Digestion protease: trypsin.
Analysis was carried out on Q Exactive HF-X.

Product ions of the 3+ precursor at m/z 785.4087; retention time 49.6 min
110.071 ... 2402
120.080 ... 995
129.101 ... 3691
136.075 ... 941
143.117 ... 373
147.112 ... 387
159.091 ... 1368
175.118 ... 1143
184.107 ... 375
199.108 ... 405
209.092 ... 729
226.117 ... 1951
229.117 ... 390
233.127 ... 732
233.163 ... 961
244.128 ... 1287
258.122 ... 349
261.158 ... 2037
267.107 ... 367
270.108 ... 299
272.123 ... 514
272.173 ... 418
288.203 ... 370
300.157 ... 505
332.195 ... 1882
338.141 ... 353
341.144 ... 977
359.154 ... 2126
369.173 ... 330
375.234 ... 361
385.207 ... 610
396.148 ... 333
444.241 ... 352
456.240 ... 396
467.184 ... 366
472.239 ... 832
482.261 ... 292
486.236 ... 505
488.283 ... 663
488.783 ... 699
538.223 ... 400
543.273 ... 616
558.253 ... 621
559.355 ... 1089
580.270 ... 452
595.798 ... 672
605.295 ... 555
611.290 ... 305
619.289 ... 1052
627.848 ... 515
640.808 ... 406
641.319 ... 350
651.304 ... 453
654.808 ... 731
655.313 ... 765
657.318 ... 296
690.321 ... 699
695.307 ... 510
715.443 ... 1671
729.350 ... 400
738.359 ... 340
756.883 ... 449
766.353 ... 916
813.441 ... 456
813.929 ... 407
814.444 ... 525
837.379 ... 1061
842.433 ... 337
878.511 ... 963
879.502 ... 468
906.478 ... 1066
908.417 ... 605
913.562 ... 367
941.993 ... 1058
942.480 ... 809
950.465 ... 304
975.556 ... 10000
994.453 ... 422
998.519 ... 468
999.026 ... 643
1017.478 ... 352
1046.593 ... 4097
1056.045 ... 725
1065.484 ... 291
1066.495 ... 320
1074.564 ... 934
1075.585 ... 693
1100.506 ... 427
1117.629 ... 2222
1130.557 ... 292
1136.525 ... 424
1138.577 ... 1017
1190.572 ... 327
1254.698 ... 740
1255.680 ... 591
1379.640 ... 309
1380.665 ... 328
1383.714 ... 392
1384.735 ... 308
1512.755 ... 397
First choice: DKDLAWIEEHAAPYGVALTVR - 99%
Modifications: none; Elemental formula: C107H164N28O32; Theoretical neutral mass: 2353.2066 Da; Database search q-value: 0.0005
Fragment assignments: 175.118 -> y1 | 375.234 -> y3 | 559.355 -> y5 | 715.443 -> y7 | 878.511 -> y8 | 975.556 -> y9 | 488.283 -> y9++ | 1046.593 -> y10 | 1117.629 -> y11 | 1254.698 -> y12 | 627.848 -> y12++ | 1383.714 -> y13 | 1512.755 -> y14 | 756.883 -> y14++ | 813.441 -> y15++ | 906.478 -> y16++ | 941.993 -> y17++ | 998.519 -> y18++ | 1056.045 -> y19++ | 244.128 -> b2 | 359.154 -> b3 | 472.239 -> b4 | 543.273 -> b5 | 729.350 -> b6 | 842.433 -> b7 | 486.236 -> b8++ | 1100.506 -> b9 | 619.289 -> b10++ | 654.808 -> b11++ | 1379.640 -> b12 | 690.321 -> b12++ | 226.117 -> b2-H2O | 341.144 -> b3-H2O | 444.241 -> a4 | 814.444 -> a7 | 229.117 -> internal DL | 258.122 -> internal AW | 267.107 -> internal EH | 338.141 -> internal EHA | 396.148 -> internal EEH | 467.184 -> internal EEHA | 558.253 -> internal WIEE | 110.071 -> imm H | 136.075 -> imm Y | 159.091 -> imm W | 488.783 -> y9++ M+1 | 655.313 -> b11++ M+1 | 999.026 -> y18++ M+1